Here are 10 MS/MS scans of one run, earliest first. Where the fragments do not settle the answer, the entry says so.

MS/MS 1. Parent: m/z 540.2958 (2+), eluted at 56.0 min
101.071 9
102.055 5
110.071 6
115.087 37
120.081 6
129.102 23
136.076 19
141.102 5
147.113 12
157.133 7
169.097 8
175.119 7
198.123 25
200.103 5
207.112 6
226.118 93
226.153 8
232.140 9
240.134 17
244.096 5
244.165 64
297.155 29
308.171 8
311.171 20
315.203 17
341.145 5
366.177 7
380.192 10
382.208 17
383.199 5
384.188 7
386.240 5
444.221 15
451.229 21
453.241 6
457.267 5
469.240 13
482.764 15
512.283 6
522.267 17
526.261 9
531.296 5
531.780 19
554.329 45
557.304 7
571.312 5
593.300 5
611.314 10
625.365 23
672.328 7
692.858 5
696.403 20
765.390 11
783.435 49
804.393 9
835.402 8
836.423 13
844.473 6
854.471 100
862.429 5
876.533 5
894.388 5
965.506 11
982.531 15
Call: PQASAAPAAAPK
Probability: 99%
Peak assignments: 147.113 = y1 +K; 244.165 = y2 +P; 315.203 = y3 +A; 386.240 = y4 +A; 554.329 = y6 +PA; 625.365 = y7 +A; 696.403 = y8 +A; 783.435 = y9 +S; 854.471 = y10 +A; 982.531 = y11 +Q; 226.118 = b2 +PQ; 297.155 = b3 +A; 384.188 = b4 +S; 526.261 = b6 +AA; 765.390 = b9 +PAA; 836.423 = b10 +A; 129.102 = y1-H2O; 226.153 = y2-H2O; 965.506 = y11-NH3; 482.764 = y11-H2O^2+; 366.177 = b4-H2O; 198.123 = a2; 531.296 = precursor-H2O^2+; 531.780 = precursor-NH3^2+; 141.102 = AP-CO internal; 169.097 = AP internal; 200.103 = QA internal; 240.134 = AAP internal; 311.171 = AAPA internal; 101.071 = imm(Q)

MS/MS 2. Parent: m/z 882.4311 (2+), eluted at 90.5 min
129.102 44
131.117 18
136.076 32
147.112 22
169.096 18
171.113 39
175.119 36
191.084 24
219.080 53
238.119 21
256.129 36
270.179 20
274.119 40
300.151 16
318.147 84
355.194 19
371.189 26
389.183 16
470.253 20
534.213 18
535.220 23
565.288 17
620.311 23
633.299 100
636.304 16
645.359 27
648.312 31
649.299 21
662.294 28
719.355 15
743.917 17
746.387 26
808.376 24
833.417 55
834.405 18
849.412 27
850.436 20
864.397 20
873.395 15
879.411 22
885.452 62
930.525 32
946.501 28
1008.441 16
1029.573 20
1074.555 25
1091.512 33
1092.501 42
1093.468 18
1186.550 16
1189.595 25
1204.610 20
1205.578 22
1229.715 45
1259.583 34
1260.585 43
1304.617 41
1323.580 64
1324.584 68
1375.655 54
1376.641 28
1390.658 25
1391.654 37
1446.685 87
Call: ATTVGEINEAVM[+15.9949]AAAN[+0.9840]GK
Probability: 60%
Peak assignments: 147.112 = y1 +K; 849.412 = y9; 1092.501 = y11 +NE; 1205.578 = y12 +I; 1391.654 = y14 +GE; 129.102 = y1-H2O; 256.129 = b3-H2O; 355.194 = b4-H2O

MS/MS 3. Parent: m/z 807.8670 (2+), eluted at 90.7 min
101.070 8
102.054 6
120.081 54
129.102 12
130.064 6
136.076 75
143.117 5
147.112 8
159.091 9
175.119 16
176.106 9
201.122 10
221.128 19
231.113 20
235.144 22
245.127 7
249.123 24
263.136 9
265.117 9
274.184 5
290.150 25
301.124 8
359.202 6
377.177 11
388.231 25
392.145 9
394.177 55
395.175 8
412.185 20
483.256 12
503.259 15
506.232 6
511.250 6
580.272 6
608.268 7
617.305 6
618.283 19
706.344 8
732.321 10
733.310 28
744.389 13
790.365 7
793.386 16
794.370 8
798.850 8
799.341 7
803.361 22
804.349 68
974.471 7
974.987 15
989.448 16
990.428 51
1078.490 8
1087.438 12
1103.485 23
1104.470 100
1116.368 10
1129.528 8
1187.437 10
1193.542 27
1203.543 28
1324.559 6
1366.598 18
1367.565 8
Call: FTYVNWADDN[+0.9840]NVR
Probability: 95%
Peak assignments: 175.119 = y1 +R; 274.184 = y2 +V; 388.231 = y3 +N; 503.259 = y4 +N[+0.9840]; 618.283 = y5 +D; 733.310 = y6 +D; 804.349 = y7 +A; 990.428 = y8 +W; 1104.470 = y9 +N; 1203.543 = y10 +V; 1366.598 = y11 +Y; 249.123 = b2 +FT; 412.185 = b3 +Y; 511.250 = b4 +V; 1087.438 = y9-NH3; 231.113 = b2-H2O; 394.177 = b3-H2O; 608.268 = b5-NH3; 221.128 = a2; 798.850 = precursor-H2O^2+; 799.341 = precursor-NH3^2+; 265.117 = TY internal; 120.081 = imm(F); 136.076 = imm(Y); 159.091 = imm(W)

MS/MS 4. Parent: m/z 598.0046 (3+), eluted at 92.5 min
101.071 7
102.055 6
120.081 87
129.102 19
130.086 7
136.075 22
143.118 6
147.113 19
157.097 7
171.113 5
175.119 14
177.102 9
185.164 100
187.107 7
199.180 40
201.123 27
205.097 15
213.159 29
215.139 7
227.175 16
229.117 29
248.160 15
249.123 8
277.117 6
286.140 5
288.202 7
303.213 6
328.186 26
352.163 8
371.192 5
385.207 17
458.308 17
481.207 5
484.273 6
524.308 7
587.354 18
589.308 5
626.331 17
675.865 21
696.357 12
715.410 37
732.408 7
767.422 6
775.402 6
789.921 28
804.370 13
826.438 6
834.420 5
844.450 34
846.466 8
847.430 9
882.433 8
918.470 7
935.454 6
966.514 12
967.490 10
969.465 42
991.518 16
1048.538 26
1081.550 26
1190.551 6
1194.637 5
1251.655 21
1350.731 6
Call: VIDIVGIDAQKDYLTK as its M+1 isotope
Probability: 99%
Peak assignments: 147.113 = y1 +K; 248.160 = y2 +T; 524.308 = y4 +YL; 767.422 = y6 +KD; 966.514 = y8 +AQ; 1081.550 = y9 +D; 1194.637 = y10 +I; 1251.655 = y11 +G; 626.331 = y11^2+; 1350.731 = y12 +V; 675.865 = y12^2+; 732.408 = y13^2+ +I; 789.921 = y14^2+ +D; 846.466 = y15^2+ +I; 213.159 = b2 +VI; 328.186 = b3 +D; 129.102 = y1-H2O; 130.086 = y1-NH3; 589.308 = y10-NH3^2+; 185.164 = a2; 286.140 = GID internal; 385.207 = DIVG internal; 101.071 = imm(Q); 136.075 = imm(Y)

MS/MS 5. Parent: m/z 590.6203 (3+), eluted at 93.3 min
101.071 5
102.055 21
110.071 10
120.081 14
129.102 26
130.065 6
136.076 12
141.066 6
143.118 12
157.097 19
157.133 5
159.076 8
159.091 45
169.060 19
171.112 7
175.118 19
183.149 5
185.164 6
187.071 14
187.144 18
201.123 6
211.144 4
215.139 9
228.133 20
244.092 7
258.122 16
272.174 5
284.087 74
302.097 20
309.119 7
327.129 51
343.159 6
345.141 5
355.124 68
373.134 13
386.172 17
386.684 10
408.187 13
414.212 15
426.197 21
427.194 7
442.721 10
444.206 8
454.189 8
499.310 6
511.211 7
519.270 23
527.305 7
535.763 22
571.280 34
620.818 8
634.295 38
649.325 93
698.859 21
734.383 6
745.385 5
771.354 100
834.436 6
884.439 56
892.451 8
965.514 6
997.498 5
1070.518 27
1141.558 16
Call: EGDAVGVAWLHDAC[+57.0215]LR as its M+1 isotope
Probability: 99%
Peak assignments: 175.118 = y1 +R; 519.270 = y4 +AC[+57.0215]L; 634.295 = y5 +D; 771.354 = y6 +H; 884.439 = y7 +L; 442.721 = y7^2+; 1070.518 = y8 +W; 535.763 = y8^2+; 1141.558 = y9 +A; 571.280 = y9^2+; 620.818 = y10^2+ +V; 649.325 = y11^2+ +G; 698.859 = y12^2+ +V; 734.383 = y13^2+ +A; 187.071 = b2 +EG; 302.097 = b3 +D; 373.134 = b4 +A; 169.060 = b2-H2O; 284.087 = b3-H2O; 355.124 = b4-H2O; 454.189 = b5-H2O; 511.211 = b6-H2O; 102.055 = a1; 159.076 = a2; 345.141 = a4; 129.102 = VG-CO internal; 143.118 = AV-CO internal; 157.097 = VG internal; 171.112 = AV internal; 228.133 = AVG internal; 244.092 = GDA internal; 258.122 = AW internal; 343.159 = GDAV internal; 414.212 = GVAW internal; 110.071 = imm(H); 159.091 = imm(W)

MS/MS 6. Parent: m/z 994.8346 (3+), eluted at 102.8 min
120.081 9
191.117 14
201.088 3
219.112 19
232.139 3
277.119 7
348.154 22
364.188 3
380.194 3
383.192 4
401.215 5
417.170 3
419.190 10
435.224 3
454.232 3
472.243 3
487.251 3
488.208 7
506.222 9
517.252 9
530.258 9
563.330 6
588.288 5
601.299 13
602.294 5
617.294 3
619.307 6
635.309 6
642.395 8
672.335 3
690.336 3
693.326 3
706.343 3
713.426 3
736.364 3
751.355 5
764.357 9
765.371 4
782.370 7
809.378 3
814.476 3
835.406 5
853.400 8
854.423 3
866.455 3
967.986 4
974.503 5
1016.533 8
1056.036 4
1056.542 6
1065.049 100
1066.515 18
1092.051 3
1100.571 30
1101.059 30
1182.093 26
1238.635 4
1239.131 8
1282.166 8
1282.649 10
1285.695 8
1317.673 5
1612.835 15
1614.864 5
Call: AFEASLYAPPGQHPETPTLC[+57.0215]TAPITVGR as its M+1 isotope
Probability: 99%
Peak assignments: 232.139 = y2 +GR; 642.395 = y6; 713.426 = y7 +A; 814.476 = y8 +T; 974.503 = y9 +C[+57.0215]; 1285.695 = y12 +PTL; 1612.835 = y15 +PET; 967.986 = y18^2+ +GQH; 1065.049 = y20^2+ +PP; 1100.571 = y21^2+ +A; 1182.093 = y22^2+ +Y; 1238.635 = y23^2+ +L; 1282.166 = y24^2+ +S; 1317.673 = y25^2+ +A; 219.112 = b2 +AF; 348.154 = b3 +E; 419.190 = b4 +A; 506.222 = b5 +S; 619.307 = b6 +L; 782.370 = b7 +Y; 853.400 = b8 +A; 866.455 = y16-H2O^2+; 1056.036 = y20-H2O^2+; 1056.542 = y20-NH3^2+; 1092.051 = y21-NH3^2+; 488.208 = b5-H2O; 601.299 = b6-H2O; 764.357 = b7-H2O; 835.406 = b8-H2O; 191.117 = a2; 201.088 = EA internal; 277.119 = FE internal; 364.188 = SLY internal; 380.194 = PPGQ internal; 435.224 = ASLY internal; 517.252 = PPGQH internal; 120.081 = imm(F); 1239.131 = y23^2+ isotope

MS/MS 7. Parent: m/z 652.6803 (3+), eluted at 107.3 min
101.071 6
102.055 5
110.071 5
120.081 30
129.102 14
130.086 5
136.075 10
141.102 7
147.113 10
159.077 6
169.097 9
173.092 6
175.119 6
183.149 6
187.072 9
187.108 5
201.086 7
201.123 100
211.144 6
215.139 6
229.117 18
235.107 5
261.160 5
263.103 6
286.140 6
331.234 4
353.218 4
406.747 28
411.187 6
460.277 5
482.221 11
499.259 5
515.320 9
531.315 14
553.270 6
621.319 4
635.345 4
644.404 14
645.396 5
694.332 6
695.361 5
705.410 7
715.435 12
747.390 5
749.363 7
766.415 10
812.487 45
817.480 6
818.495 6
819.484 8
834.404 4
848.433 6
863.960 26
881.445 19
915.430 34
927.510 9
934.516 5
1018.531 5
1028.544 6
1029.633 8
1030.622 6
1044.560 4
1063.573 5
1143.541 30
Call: DIGGRPVADFDPAIAEALK as its M+1 isotope
Probability: 99%
Peak assignments: 147.113 = y1 +K; 331.234 = y3 +AL; 460.277 = y4 +E; 531.315 = y5 +A; 644.404 = y6 +I; 715.435 = y7 +A; 812.487 = y8 +P; 406.747 = y8^2+; 927.510 = y9 +D; 863.960 = y17^2+; 229.117 = b2 +DI; 286.140 = b3 +G; 499.259 = b5 +GR; 766.415 = b8 +PVA; 881.445 = b9 +D; 1143.541 = b11 +FD; 129.102 = y1-H2O; 130.086 = y1-NH3; 201.123 = a2; 141.102 = PA-CO internal; 159.077 = AD-CO internal; 169.097 = PA internal; 173.092 = AE-CO internal; 187.072 = AD internal; 201.086 = AE internal; 235.107 = DF-CO internal; 263.103 = DF internal; 353.218 = PAIA internal; 102.055 = imm(E); 120.081 = imm(F)

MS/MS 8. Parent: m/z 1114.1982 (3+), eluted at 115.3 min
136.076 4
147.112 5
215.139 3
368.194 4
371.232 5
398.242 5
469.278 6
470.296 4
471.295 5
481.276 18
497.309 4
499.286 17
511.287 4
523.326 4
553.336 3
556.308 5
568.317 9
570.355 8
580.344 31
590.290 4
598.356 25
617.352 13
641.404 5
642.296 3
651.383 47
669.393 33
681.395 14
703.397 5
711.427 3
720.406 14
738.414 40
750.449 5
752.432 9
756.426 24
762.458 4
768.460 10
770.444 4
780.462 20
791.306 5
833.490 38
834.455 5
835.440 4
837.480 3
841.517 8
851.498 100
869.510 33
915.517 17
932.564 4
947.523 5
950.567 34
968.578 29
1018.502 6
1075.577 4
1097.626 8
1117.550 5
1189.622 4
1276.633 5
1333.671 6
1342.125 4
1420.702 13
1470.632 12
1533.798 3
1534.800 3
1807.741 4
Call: GYAYSVDHPDEAC[+57.0215]DLLISGSNGALMNTELVK as its M+1 isotope
Probability: 90%
Peak assignments: 147.112 = y1 +K; 703.397 = y6; 947.523 = y8 +LM; 1075.577 = y10 +GA; 1189.622 = y11 +N; 1333.671 = y13 +GS; 1420.702 = y14 +S; 1533.798 = y15 +I; 470.296 = y4-H2O; 136.076 = imm(Y); 1534.800 = y15 isotope

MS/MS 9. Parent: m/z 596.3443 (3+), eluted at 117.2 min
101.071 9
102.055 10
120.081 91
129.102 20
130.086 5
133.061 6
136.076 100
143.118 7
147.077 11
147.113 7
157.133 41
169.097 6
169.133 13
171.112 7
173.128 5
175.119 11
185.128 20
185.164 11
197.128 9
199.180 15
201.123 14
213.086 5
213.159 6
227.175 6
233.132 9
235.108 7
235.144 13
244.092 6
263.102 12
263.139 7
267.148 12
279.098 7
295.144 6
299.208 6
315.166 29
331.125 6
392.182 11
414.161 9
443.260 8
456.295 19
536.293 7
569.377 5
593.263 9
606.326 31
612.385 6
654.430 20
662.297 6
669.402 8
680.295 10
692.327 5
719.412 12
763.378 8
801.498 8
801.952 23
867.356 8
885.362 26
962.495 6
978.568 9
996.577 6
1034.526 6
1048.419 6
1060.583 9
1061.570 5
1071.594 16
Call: ALADLLH[+57.0215]QDAIIPALR
Probability: 35%
Peak assignments: 175.119 = y1 +R; 456.295 = y4 +PAL; 569.377 = y5 +I; 996.577 = y9; 801.952 = y14^2+; 185.128 = b2 +AL; 1034.526 = b9; 978.568 = y9-H2O; 157.133 = a2; 101.071 = imm(Q)

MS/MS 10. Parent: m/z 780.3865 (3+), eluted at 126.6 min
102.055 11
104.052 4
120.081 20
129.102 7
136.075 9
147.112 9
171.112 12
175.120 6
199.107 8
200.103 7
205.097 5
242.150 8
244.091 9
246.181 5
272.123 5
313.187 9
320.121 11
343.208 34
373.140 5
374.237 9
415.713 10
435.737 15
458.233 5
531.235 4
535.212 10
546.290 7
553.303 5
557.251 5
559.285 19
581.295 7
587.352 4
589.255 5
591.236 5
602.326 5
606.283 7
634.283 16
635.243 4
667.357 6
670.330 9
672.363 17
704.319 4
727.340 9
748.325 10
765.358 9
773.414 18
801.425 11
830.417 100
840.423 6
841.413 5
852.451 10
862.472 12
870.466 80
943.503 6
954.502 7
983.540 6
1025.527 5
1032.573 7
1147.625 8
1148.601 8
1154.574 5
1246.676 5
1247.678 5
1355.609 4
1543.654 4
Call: GFDFANIFANEELPTITDPAR as its M+1 isotope
Probability: 98%
Peak assignments: 175.120 = y1 +R; 343.208 = y3 +PA; 458.233 = y4 +D; 559.285 = y5 +T; 672.363 = y6 +I; 773.414 = y7 +T; 870.466 = y8 +P; 435.737 = y8^2+; 983.540 = y9 +L; 205.097 = b2 +GF; 320.121 = b3 +D; 765.358 = b7; 1355.609 = b12; 852.451 = y8-H2O; 635.243 = b6-NH3; 748.325 = b7-NH3; 102.055 = imm(E); 120.081 = imm(F)

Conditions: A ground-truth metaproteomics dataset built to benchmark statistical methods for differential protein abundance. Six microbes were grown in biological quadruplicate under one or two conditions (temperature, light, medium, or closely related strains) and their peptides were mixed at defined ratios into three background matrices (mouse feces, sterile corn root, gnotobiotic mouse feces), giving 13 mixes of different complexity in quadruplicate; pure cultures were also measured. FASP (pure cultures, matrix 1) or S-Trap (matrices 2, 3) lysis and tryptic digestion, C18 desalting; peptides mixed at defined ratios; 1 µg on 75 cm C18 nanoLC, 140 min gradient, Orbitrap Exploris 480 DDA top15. Cleaved with trypsin. MS/MS on Orbitrap Exploris 480, fragmentation by HCD.